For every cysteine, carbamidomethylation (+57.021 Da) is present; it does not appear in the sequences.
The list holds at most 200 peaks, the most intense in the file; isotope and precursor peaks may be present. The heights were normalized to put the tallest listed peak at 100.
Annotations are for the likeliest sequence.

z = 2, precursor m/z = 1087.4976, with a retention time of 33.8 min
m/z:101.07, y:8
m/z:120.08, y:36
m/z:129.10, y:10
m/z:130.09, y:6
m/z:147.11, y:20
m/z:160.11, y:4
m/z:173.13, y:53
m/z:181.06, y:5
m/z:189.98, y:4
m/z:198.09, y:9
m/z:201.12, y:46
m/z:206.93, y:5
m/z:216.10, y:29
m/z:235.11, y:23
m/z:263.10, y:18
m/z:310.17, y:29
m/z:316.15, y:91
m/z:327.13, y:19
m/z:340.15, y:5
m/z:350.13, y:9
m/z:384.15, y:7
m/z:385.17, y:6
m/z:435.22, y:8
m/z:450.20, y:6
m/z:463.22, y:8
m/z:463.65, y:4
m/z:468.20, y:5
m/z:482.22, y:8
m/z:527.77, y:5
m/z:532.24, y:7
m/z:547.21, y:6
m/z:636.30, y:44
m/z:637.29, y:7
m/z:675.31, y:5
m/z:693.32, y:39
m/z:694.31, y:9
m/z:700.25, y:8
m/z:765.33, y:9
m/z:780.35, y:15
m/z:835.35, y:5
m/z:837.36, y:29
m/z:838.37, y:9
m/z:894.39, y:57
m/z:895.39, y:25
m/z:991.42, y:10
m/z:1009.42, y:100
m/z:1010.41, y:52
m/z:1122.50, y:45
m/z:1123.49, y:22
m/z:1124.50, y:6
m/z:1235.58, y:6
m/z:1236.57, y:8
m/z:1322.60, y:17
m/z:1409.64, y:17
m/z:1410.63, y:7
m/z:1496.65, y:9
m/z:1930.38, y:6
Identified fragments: y1 at 147.11; y2 at 310.17; y4 at 482.22; y6 at 636.30; y7 at 693.32; y8 at 780.35; y9 at 837.36; y10 at 894.39; y11 at 1009.42; y12 at 1122.50; y13 at 1235.58; y14 at 1322.60; y15 at 1409.64; b2 at 201.12; b3 at 316.15; b4 at 463.22; b7 at 765.33; y1-H2O at 129.10; y1-NH3 at 130.09; y7-H2O at 675.31; y11-H2O at 991.42; b5-H2O at 532.24; b8-NH3 at 835.35; a2 at 173.13; a4 at 435.22; internal-SQ-H2O at 198.09; internal-SQ at 216.10; internal-FS at 235.11; internal-DF at 263.10; internal-PGGD at 327.13; internal-DFS at 350.13; internal-FSQS at 450.20; imm. Q at 101.07; imm. F at 120.08; y9 13C at 838.37; y10 13C at 895.39; y11 13C at 1010.41; y13 13C at 1236.57; y15 13C at 1410.63
Candidate: SLDFSQSSSLLN[Deamidated]GGSGPGGDYK (prob. 99%)
Elemental formula: C92H140N24O37; Monoisotopic mass: 2172.9811 Da; Error: -0.2 ppm; Backbone bonds with an ion: 16 of 21

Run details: This one is from Homo sapiens. Post-mortem brain tissue from a person with dementia was separated by ultracentrifugation into soluble and aggregated (amyloidal plaque) protein fractions to profile their proteomes and protein deamidation. Tryptic peptides of each preparation were fractionated by ERLIC and each fraction analysed by LC-MS/MS. Conditions of this sample: run type: fraction series; material: post-mortem brain tissue; clinical group: dementia; fraction: ERLIC fraction 15. Peptide fragmentation: HCD.